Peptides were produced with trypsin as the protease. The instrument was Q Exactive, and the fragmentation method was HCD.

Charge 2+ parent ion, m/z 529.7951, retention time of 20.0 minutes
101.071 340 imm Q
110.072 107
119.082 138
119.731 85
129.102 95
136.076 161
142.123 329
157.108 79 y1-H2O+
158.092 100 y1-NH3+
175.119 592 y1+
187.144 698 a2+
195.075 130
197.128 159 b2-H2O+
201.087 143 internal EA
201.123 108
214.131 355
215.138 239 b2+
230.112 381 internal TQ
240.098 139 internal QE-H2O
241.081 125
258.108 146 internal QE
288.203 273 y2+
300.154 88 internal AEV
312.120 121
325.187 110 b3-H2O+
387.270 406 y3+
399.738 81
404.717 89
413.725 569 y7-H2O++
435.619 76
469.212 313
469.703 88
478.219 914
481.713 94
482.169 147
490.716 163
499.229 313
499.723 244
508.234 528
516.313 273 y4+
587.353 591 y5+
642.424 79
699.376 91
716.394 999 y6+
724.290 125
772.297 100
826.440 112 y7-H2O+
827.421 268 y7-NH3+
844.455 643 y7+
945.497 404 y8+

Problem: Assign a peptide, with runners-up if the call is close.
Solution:
1) ITQEAEVLR | high, 99%